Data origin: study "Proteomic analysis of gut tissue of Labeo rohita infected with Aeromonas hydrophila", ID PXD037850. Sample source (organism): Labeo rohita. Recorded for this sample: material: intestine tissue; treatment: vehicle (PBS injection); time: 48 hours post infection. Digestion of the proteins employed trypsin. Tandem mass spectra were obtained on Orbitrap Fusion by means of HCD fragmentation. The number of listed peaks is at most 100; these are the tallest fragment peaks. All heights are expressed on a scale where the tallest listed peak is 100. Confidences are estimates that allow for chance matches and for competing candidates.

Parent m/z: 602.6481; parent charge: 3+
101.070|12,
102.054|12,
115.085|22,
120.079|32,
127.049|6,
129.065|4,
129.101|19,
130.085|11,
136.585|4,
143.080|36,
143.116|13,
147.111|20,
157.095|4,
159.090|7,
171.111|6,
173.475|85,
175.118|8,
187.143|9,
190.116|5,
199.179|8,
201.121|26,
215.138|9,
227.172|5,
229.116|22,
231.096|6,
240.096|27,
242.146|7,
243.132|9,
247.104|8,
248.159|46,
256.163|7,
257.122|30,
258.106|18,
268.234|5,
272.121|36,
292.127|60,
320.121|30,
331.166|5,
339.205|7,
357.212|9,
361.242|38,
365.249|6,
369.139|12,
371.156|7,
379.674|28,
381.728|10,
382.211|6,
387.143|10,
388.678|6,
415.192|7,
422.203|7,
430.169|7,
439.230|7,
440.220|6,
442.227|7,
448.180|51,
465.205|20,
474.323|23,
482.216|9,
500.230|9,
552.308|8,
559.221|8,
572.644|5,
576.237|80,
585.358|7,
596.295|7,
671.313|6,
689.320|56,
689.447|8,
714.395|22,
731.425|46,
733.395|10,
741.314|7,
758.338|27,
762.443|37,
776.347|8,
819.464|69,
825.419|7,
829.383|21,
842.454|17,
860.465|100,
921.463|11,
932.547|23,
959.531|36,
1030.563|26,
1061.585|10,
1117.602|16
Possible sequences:
- (+57.02)-DFQQLSAVEQELLTK | 0.50
- D(+57.02)FQQLSAVEQELLTK | 0.15
The fragments leave the site open.
Observed mass: 1804.922 Da
Peak labels (best match):
101.07: immonium Q
102.05: immonium E
120.08: immonium F
129.10: y1-H2O
130.09: y1-NH3
143.12: AV-CO internal
147.11: y1
171.11: AV internal
187.14: LT-CO internal
199.18: LL-CO internal
201.12: LS internal
215.14: LT internal
227.17: LL internal
229.12: VE internal
240.10: EQ-H2O internal
242.15: QL internal
243.13: EL internal
248.16: y2
257.12: QQ internal
258.11: EQ internal
292.13: a2
320.12: b2
357.21: y6-H2O++
361.24: y3
430.17: b3-H2O
448.18: b3
474.32: y4
500.23: EQEL internal
576.24: b4
585.36: y5-H2O
671.31: b5-H2O
689.32: b5
714.40: y6-NH3
731.43: y6
758.34: b6-H2O
776.35: b6
829.38: b7-H2O
842.45: y7-H2O
860.47: y7
959.53: y8
1030.56: y9
1117.60: y10